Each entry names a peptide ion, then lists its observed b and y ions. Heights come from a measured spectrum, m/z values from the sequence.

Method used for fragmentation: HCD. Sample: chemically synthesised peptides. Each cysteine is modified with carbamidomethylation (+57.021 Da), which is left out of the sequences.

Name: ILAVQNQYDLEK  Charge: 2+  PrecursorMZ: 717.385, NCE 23
pic 147.113 / 1352 (y1)
pic 227.175 / 9999 (b2)
pic 276.155 / 1280 (y2)
pic 298.213 / 9149 (b3)
pic 389.239 / 1269 (y3)
pic 397.281 / 3032 (b4)
pic 504.266 / 1533 (y4)
pic 519.249 / 1982 (y8++)
pic 525.340 / 1387 (b5)
pic 568.783 / 1831 (y9++)
pic 604.301 / 4514 (y10++)
pic 639.382 / 412 (b6)
pic 660.843 / 2925 (y11++)
pic 667.330 / 1959 (y5)
pic 767.441 / 485 (b7)
pic 795.388 / 1247 (y6)
pic 909.431 / 5234 (y7)
pic 930.504 / 262 (b8)
pic 1037.490 / 7192 (y8)
pic 1045.531 / 472 (b9)
pic 1136.558 / 4182 (y9)
pic 1158.615 / 245 (b10)
pic 1207.595 / 8178 (y10)
pic 1287.658 / 302 (b11)
pic 1320.679 / 426 (y11)

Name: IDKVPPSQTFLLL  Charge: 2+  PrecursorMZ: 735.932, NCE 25
pic 132.102 / 253 (y1)
pic 229.118 / 358 (b2)
pic 245.186 / 4253 (y2)
pic 357.213 / 2859 (b3)
pic 358.270 / 497 (y3)
pic 456.282 / 8632 (b4)
pic 483.766 / 521 (b9++)
pic 505.338 / 242 (y4)
pic 553.334 / 1064 (b5)
pic 557.301 / 2303 (b10++)
pic 606.386 / 157 (y5)
pic 613.843 / 5898 (b11++)
pic 650.387 / 174 (b6)
pic 670.385 / 7035 (b12++)
pic 679.390 / 154 (y12++)
pic 734.445 / 127 (y6)
pic 737.419 / 248 (b7)
pic 865.478 / 723 (b8)
pic 918.529 / 1128 (y8)
pic 966.525 / 646 (b9)
pic 1015.582 / 9999 (y9)
pic 1113.594 / 1860 (b10)
pic 1226.678 / 4133 (b11)
pic 1242.746 / 280 (y11)
pic 1339.762 / 316 (b12)
pic 1357.773 / 198 (y12)

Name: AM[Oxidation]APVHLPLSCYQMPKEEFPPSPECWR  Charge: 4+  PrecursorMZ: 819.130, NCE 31
pic 175.119 / 1871 (y1)
pic 219.080 / 1450 (b2)
pic 290.117 / 925 (b3)
pic 361.198 / 518 (y2)
pic 374.166 / 2593 (y5++)
pic 417.221 / 532 (b8++)
pic 417.682 / 405 (y6++)
pic 466.208 / 969 (y7++)
pic 486.238 / 380 (b5)
pic 514.735 / 9999 (y8++)
pic 521.229 / 1024 (y3)
pic 597.294 / 417 (b11++)
pic 614.302 / 503 (b16+++)
pic 623.297 / 867 (b6)
pic 650.271 / 1073 (y4)
pic 678.826 / 497 (b12++)
pic 736.381 / 2800 (b7)
pic 742.855 / 582 (b13++)
pic 747.324 / 5790 (y5)
pic 829.885 / 577 (y13++)
pic 834.356 / 2406 (y6)
pic 931.409 / 8324 (y7)
pic 946.518 / 795 (b9)
pic 985.470 / 1059 (b17++)
pic 1028.462 / 2646 (y8)
pic 1049.992 / 1758 (b18++)
pic 1123.526 / 1914 (b19++)
pic 1615.743 / 1273 (b14)